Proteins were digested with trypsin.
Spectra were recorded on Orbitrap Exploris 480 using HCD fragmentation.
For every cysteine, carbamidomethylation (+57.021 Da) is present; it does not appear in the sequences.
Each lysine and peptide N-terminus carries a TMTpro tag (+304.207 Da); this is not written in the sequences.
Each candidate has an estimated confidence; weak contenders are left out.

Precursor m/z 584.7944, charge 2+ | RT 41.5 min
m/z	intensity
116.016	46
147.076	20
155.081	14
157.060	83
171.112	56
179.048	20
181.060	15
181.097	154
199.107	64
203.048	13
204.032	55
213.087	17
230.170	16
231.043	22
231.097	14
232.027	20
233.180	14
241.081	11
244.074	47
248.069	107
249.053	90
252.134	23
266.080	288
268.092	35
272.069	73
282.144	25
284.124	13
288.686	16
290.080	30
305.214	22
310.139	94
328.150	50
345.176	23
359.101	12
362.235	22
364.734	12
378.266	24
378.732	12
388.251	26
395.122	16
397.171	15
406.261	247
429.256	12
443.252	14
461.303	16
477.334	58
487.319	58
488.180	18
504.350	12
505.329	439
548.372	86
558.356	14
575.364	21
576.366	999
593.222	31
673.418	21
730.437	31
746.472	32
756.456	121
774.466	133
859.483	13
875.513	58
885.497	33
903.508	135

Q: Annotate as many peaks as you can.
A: VA internal 171.112, PT-H2O internal 181.097, PT internal 199.107, TE-H2O internal 213.087, TE internal 231.097, y2-H2O 248.069, y2 266.080, EC-H2O internal 272.069, EC internal 290.080, whole tag 305.214, PTE-H2O internal 310.139, PTE internal 328.150, a1 378.266, y3 395.122, b1 406.261, a2 477.334, b2-H2O 487.319, PTEC internal 488.180, b2 505.329, a3 548.372, b3-H2O 558.356, b3 576.366, y5 593.222, b4 673.418, a5 746.472, b5-H2O 756.456, b5 774.466, a6 875.513, b6-H2O 885.497, b6 903.508

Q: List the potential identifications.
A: TVAPTECS
Confidence: secure

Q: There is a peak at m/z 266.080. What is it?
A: m/z 266.080 corresponds to y2, i.e. the last 2 residues (CS), charge 1+.